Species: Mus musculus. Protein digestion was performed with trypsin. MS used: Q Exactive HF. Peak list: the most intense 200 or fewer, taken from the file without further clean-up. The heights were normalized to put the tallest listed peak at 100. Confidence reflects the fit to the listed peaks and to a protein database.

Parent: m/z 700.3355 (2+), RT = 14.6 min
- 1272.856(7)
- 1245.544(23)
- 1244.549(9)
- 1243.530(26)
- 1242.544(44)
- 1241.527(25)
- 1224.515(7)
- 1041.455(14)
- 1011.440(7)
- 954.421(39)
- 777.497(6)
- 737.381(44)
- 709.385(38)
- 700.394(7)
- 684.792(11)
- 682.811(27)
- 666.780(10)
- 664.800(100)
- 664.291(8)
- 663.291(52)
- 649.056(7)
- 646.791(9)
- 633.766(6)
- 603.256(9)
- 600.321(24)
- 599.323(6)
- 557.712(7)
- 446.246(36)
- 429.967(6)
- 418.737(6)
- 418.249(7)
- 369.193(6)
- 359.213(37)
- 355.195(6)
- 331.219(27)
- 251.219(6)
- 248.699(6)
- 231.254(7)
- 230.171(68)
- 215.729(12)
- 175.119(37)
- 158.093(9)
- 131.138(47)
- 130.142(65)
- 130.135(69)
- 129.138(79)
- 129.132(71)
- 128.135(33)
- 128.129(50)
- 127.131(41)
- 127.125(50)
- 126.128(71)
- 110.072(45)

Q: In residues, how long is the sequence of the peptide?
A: 11 residues long.

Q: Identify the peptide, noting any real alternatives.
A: (+229.16)-ESPGHPSC(+57.02)SGR, firm

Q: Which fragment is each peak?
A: 175.119 (y1) | 663.291 (y6) | 954.421 (y9) | 1041.455 (y10) | 359.213 (b1) | 446.246 (b2) | 600.321 (b4) | 737.381 (b5) | 369.193 (b5++) | 158.093 (y1-NH3) | 331.219 (a1) | 418.249 (a2) | 709.385 (a5) | 110.072 (imm(H)) | 230.171 (tag ion) | 126.128 (reporter) | 127.125 (reporter) | 127.131 (reporter) | 128.129 (reporter) | 128.135 (reporter) | 129.132 (reporter) | 129.138 (reporter) | 130.135 (reporter) | 130.142 (reporter) | 131.138 (reporter) | 664.291 (y6 iso1)

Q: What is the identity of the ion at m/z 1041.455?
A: Ion: y10. m/z: 1041.455. Corresponds to the last 10 residues (SPGHPSCSGR), charge 1+.

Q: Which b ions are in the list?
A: b1, b2, b4 and b5.